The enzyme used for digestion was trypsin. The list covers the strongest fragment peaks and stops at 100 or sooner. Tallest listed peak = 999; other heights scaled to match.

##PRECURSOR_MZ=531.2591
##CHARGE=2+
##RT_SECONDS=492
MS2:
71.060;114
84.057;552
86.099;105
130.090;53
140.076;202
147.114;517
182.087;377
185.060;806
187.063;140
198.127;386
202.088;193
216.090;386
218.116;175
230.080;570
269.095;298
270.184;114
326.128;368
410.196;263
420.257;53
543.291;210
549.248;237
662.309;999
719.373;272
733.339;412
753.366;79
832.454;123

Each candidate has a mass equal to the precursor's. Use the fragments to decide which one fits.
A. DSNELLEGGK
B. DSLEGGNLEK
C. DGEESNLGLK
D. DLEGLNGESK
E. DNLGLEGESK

Answer: E
b and y ions with a match: 1 for A, 1 for B, 1 for C, 1 for D and 6 for E.

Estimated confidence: 99%
Peak annotations:
| m/z | ion |
|---|---|
| 86.099 | imm. L/I |
| 130.090 | y1-NH3 |
| 147.114 | y1 |
| 202.088 | a2 |
| 230.080 | b2 |
| 326.128 | b3-NH3 |
| 549.248 | y5 |
| 662.309 | y6 |
| 719.373 | y7 |
| 832.454 | y8 |